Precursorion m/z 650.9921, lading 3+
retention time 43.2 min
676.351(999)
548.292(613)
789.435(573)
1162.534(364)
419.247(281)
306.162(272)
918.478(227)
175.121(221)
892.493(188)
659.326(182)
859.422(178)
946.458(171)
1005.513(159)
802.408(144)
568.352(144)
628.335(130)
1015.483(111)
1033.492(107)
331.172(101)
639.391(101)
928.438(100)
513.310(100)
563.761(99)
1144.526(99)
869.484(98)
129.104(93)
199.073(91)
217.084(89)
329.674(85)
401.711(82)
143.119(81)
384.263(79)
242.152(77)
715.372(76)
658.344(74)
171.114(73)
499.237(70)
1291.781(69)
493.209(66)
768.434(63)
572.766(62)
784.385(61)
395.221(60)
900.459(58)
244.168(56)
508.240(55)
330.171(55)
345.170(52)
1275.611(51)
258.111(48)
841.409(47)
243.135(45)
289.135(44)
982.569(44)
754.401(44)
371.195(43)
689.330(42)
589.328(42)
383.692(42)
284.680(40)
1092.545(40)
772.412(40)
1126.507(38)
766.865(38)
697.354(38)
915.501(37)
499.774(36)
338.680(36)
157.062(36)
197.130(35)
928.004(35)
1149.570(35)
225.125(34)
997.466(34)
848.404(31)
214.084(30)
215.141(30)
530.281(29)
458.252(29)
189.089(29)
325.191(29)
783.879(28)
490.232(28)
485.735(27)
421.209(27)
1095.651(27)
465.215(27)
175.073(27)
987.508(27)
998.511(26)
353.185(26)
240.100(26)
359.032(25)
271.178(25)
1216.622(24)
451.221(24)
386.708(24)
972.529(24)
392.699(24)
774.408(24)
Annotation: 175.121 [y1 +R], 306.162 [y2 +M], 419.247 [y3 +I], 548.292 [y4 +E], 676.351 [y5 +Q], 338.680 [y5^2], 789.435 [y6 +L], 395.221 [y6^2], 918.478 [y7 +E], 1005.513 [y8 +S], 1092.545 [y9 +S], 1149.570 [y10 +G], 271.178 [b3 +KAA], 384.263 [b4 +L], 513.310 [b5 +E], 628.335 [b6 +D], 715.372 [b7 +S], 802.408 [b8 +S], 859.422 [b9 +G], 946.458 [b10 +S], 1033.492 [b11 +S], 1162.534 [b12 +E], 1275.611 [b13 +L], 766.865 [b15^2 +QE], 289.135 [y2-NH3], 530.281 [y4-H2O], 658.344 [y5-H2O], 659.326 [y5-NH3], 329.674 [y5-H2O^2], 772.412 [y6-NH3], 386.708 [y6-NH3^2], 987.508 [y8-H2O], 697.354 [b7-H2O], 784.385 [b8-H2O], 392.699 [b8-H2O^2], 841.409 [b9-H2O], 421.209 [b9-H2O^2], 928.438 [b10-H2O], 465.215 [b10-NH3^2], 1015.483 [b11-H2O], 508.240 [b11-H2O^2], 1144.526 [b12-H2O], 572.766 [b12-H2O^2], 774.408 [a8], 157.062 [internal-SS-H2O], 175.073 [internal-SS], 189.089 [internal-SE-CO], 199.073 [internal-SE-H2O], 215.141 [internal-LE-CO], 217.084 [internal-SE], 225.125 [internal-LE-H2O], 240.100 [internal-QE-H2O], 242.152 [internal-LQ], 243.135 [internal-LE], 258.111 [internal-QE], 330.171 [internal-SEL], 353.185 [internal-ELQ-H2O], 371.195 [internal-ELQ]
Likeliest peptide: KAALEDSSGSSELQEIMR, probability 99%
PTMs: none
Formula: C79H135N23O32S
Calculated monoisotopic mass: 1949.9364 Da
Intensity explained: 75%
Bonds covered: 15 of 17
From protein: Epidermal growth factor receptor kinase substrate 8 (EPS8, Q12929)
Protein positions: 781-798
Taxon: Homo sapiens
Observed mass: 1949.954 Da
Order not fixed by the main ion series: K1-A3

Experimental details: Species sampled: Homo sapiens. Ion dissociation was performed by HCD.